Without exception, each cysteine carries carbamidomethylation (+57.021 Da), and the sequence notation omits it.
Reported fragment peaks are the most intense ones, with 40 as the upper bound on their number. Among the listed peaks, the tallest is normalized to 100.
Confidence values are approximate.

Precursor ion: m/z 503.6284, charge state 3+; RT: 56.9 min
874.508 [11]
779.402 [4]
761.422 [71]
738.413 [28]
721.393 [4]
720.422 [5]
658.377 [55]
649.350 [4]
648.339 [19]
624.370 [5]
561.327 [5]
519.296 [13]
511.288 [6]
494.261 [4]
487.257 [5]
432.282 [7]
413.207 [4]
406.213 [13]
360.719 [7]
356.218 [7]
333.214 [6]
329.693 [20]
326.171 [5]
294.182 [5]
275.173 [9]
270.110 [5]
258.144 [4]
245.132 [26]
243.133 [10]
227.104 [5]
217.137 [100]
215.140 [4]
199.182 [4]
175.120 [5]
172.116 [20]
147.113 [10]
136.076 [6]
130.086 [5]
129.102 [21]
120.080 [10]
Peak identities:
147.113,y1 +K
333.214,y3 +SV
432.282,y4 +V
561.327,y5 +E
658.377,y6 +P
329.693,y6++
511.288,b5
624.370,b6 +I
738.413,b7 +N
129.102,y1-H2O
130.086,y1-NH3
494.261,b5-NH3
721.393,b7-NH3
270.110,internal GPD
326.171,internal PDI
413.207,internal PEVS
Leading candidate: LKGPDINLPEVSVK, secure, 99%
Mods: none; Calculated mass: 1507.8610 Da; Error: +1.6 ppm; Matched intensity: 34%; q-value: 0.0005; Protein: AHNAK nucleoprotein (Ahnak, E9Q616); Residues: 681-694; Residues whose order the peaks leave open: L1-D5, S12-V13
Likely interfering peptide: MILEIMQK, charge 2, m/z 503.28; its peaks: b2 245.132, y2 275.173, y3 406.213, b4 487.257, y4 519.296, y5 648.339, y6 761.422, y7 874.508

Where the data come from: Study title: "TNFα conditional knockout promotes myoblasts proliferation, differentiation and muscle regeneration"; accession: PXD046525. Species sampled: Mus musculus. Nuclear/cytoplasmic protein kit extraction, sonication, acetone precipitation, trypsin digestion, DTT/IAA; nanoLC (EASY-nLC 1200, 25 cm C18, 90 min gradient) on Orbitrap Exploris 480 with FAIMS (-45/-65 V), DDA top-25 HCD. Experimental condition: material: primary myoblasts; genotype: floxed control (Tnf flox); time: 2 days differentiation; extract: nuclear protein fraction. Digestion protease: trypsin. Instrument: Orbitrap Exploris 480 (fragmentation by HCD).